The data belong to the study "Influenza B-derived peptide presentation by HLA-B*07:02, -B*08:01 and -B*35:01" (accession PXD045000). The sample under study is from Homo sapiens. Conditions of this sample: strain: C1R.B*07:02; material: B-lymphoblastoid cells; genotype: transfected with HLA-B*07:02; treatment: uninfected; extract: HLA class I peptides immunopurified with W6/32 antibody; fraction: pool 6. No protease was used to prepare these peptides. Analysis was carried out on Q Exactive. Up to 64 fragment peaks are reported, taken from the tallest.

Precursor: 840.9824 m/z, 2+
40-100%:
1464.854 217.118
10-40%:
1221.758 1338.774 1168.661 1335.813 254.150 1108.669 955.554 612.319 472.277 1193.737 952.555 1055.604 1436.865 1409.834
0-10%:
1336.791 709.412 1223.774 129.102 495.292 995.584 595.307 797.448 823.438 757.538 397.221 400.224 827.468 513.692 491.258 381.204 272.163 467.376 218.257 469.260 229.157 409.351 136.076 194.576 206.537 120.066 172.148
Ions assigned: y1 = 120.066, y2 = 217.118, b3-H2O = 254.150, b3 = 272.163, b5 = 400.224, b6-H2O = 495.292, y8 = 955.554, b10 = 995.584, b11 = 1108.669, y10 = 1168.661, b12 = 1221.758, b13 = 1335.813, y12 = 1338.774, y13 = 1409.834, a14 = 1436.865, b14 = 1464.854
Sequences that fit:
* GTIAGLNVLRIINEPT [0.90]
Monoisotopic mass: 1679.9570 Da
Precursor error: -4.0 ppm
Intensity explained: 67%
Cleavages seen: 11 of 15
Organism: Homo sapiens
Precursor neutral mass: 1679.950 Da
Order taken from the database: G1-I3, N7-V8, L9-R10